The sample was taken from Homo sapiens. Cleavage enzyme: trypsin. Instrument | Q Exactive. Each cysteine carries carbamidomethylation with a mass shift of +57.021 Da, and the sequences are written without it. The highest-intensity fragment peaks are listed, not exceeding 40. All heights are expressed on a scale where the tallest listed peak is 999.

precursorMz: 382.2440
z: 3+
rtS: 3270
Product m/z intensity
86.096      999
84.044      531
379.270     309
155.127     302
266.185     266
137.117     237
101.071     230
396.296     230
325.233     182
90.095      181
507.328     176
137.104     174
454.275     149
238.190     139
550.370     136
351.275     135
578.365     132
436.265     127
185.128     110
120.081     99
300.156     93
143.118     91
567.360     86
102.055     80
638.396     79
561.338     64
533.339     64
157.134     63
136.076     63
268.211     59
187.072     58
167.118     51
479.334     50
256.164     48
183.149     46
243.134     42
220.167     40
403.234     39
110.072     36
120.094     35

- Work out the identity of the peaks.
  86.096	imm L/I
84.044	imm E-H2O
379.270	b3
155.127	y1
266.185	b2
137.117	y1-H2O
101.071	imm Q
325.233	y3
507.328	b4
454.275	y4
238.190	a2
550.370	a5
351.275	a3
578.365	b5
436.265	y4-H2O
185.128	internal AL
300.156	internal LEG
567.360	y5
102.055	imm E
638.396	y6
561.338	b5-NH3
157.134	internal AL-CO
268.211	y2
187.072	internal EG
479.334	a4
243.134	internal LE

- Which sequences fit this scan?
  R[Label:13C(6)15N(4)]VLQALEGLK[Label:13C(6)15N(2)]
Probability: 99%

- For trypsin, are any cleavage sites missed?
  There are none.

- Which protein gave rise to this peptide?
  Small ribosomal subunit protein eS19 (RPS19, P39019), residues 102 to 111.